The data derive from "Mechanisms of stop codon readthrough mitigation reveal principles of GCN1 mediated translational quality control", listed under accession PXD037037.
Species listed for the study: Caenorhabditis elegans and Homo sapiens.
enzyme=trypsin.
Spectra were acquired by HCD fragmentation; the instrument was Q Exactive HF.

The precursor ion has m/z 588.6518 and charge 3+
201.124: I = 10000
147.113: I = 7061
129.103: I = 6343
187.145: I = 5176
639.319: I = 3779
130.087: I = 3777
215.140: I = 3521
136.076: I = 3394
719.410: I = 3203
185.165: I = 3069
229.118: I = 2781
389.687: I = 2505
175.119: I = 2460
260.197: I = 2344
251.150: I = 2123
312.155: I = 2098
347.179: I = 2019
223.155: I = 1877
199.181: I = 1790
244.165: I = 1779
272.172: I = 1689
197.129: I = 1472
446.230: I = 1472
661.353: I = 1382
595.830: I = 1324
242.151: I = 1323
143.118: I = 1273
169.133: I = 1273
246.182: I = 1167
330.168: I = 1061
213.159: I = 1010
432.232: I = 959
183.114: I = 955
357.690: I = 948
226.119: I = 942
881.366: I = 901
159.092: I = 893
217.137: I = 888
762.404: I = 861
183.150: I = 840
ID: DLTLMATGNKPSAAFVK
Chance of being right: 0.99
Not ruled out: n/a
PTMs: none; Chemical formula: C78H130N20O24S; Calculated mass: 1762.9288 Da; Mass error: +2.7 ppm; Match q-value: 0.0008; Organism: Caenorhabditis elegans; Order not shown by the fragments: D1-L2, A6-K10, P11-A14
Fragment assignments: 129.103 (y1-H2O) | 130.087 (y1-NH3) | 147.113 (y1) | 197.129 (y3++) | 201.124 (a2) | 229.118 (b2) | 246.182 (y2) | 312.155 (b3-H2O) | 330.168 (b3) | 595.830 (y12++) | 661.353 (y13++) | 719.410 (y7)